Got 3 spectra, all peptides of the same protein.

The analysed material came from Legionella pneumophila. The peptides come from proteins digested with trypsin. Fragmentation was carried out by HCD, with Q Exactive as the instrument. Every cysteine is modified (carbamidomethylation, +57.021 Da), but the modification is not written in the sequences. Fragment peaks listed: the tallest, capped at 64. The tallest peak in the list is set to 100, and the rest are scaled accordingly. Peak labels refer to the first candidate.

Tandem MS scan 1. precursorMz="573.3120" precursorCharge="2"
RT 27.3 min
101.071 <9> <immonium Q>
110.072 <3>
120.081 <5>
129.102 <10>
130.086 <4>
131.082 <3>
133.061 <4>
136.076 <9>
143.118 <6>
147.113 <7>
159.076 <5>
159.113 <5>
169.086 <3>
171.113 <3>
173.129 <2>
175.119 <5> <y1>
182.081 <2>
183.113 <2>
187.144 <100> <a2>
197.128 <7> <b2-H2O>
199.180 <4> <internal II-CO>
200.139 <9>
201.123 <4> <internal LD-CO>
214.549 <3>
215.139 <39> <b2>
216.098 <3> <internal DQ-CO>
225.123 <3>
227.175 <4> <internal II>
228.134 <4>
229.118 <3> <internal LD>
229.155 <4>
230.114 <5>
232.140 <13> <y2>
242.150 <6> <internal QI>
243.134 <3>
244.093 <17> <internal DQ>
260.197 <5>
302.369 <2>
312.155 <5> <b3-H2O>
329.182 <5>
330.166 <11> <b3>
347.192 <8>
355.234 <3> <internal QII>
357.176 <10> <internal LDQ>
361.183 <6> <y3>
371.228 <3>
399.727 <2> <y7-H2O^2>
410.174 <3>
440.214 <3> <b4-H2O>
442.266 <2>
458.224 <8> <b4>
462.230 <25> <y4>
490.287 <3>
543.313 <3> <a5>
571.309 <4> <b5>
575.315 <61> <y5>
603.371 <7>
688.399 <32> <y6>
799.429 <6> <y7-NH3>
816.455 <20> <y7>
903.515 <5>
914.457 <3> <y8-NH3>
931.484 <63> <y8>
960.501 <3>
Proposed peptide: TLDQIITEGR (confident)

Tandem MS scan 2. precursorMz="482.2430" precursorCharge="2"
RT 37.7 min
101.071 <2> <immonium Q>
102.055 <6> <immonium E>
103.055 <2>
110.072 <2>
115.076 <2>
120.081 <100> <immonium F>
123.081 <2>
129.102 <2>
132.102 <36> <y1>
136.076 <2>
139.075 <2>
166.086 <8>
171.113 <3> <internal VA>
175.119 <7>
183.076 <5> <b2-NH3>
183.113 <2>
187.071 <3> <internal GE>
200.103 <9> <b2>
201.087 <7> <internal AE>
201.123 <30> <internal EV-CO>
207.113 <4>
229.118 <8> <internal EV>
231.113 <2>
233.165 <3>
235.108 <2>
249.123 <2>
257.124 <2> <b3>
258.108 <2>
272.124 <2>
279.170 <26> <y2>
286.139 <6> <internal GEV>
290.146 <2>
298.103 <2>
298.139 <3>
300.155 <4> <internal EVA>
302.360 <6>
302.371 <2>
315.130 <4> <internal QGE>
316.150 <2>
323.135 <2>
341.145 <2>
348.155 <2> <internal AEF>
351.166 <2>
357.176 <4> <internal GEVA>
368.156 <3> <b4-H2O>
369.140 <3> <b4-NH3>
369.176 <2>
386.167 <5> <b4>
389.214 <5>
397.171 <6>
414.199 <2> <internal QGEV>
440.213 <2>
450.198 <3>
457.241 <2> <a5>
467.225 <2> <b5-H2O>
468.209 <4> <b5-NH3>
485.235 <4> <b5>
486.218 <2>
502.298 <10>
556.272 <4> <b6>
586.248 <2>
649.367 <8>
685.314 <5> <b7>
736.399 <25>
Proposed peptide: AQGEVAEFL (confident)

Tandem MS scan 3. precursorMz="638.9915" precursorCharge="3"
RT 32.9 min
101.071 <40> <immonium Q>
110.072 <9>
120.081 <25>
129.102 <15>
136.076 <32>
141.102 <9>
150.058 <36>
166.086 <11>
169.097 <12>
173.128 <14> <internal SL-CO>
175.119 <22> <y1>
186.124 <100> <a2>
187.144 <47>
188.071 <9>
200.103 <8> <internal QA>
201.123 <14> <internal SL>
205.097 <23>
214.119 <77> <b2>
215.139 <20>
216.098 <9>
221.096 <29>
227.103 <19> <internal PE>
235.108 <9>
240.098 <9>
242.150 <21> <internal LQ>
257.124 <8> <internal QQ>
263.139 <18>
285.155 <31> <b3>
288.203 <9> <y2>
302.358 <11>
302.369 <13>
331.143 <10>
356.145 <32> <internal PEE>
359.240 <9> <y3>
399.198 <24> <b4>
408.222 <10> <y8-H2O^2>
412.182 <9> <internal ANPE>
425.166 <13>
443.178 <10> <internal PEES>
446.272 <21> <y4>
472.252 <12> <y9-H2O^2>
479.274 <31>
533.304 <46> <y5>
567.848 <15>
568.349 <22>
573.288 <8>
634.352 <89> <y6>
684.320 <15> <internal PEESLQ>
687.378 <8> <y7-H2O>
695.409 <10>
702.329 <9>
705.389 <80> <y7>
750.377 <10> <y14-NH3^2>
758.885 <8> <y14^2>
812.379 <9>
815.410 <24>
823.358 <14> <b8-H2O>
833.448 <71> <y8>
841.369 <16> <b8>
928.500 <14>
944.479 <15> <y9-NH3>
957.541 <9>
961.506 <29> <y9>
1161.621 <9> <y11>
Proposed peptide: NVANPEESLQQATSSALR (confident)

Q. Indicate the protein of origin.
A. Protein HflK (hflK, A0A378K252).

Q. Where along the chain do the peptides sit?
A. NVANPEESLQQATSSALR (153-170), TLDQIITEGR (177-186), AQGEVAEFL (278-286).

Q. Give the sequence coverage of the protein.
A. Of 380 residues, they cover 37 (10%).